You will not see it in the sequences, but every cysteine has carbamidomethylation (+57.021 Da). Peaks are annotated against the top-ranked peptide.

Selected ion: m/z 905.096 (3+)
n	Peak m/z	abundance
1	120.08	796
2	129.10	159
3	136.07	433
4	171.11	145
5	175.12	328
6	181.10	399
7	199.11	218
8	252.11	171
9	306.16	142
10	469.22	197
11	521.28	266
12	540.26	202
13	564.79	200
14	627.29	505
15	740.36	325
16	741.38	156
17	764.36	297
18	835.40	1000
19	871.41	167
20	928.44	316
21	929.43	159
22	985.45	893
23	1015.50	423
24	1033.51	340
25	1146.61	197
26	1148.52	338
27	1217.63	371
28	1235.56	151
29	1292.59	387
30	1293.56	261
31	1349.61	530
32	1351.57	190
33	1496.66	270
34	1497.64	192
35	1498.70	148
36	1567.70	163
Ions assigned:
imm(F)	120.08
imm(Y)	136.07
internal LG	171.11
y1	175.12
internal PT-H2O	181.10
internal PT	199.11
b2	252.11
y2	306.16
y3	469.22
b5	521.28
y4	540.26
b11-H2O++	564.79
y5	627.29
y6	740.36
b7	764.36
b8	835.40
y7	871.41
y8	928.44
y9	985.45
b10-H2O	1015.50
b10	1033.51
b11	1146.61
y10	1148.52
b12	1217.63
y11	1235.56
y12	1292.59
y13	1349.61
y14	1496.66
y15	1567.70
Best match: HNLGVQDAPTIAFGGSYGGMLSAYMR
Posterior probability: 0.99
Mods: none; Formula: C119H181N33O36S2; Matched intensity: 89%; Bond coverage: 20 of 25; From protein: Dipeptidyl peptidase 2 (Dpp7, Q9EPB1); Location: 157-182; Measured neutral mass: 2712.266 Da

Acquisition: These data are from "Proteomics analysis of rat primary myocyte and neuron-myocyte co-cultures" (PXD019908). The material is from Rattus norvegicus. Enzyme used for proteolysis: trypsin. Run on Q Exactive.